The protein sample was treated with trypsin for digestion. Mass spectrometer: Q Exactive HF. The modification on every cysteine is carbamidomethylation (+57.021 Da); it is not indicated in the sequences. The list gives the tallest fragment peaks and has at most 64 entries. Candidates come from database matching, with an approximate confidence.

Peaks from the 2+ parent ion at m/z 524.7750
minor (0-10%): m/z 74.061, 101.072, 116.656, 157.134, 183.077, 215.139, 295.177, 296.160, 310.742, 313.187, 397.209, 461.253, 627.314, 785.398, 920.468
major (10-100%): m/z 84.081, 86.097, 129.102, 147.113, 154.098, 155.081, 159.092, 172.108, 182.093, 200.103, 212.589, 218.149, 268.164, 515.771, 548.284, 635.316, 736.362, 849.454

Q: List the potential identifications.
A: QAITSSGWAK [0.99]

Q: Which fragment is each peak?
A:
74.061  imm. T
84.081  imm. K-NH3
86.097  imm. L/I
101.072  a(1)
129.102  y(1)-H2O
147.113  y(1)
159.092  imm. W
172.108  a(2)
182.093  b(2)-H2O
183.077  b(2)-NH3
200.103  b(2)
215.139  int IT
218.149  y(2)
295.177  b(3)-H2O
296.160  b(3)-NH3
313.187  b(3)
397.209  b(4)-NH3
461.253  y(4)
515.771  precursor-H2O++
548.284  y(5)
627.314  b(7)-H2O
635.316  y(6)
736.362  y(7)
849.454  y(8)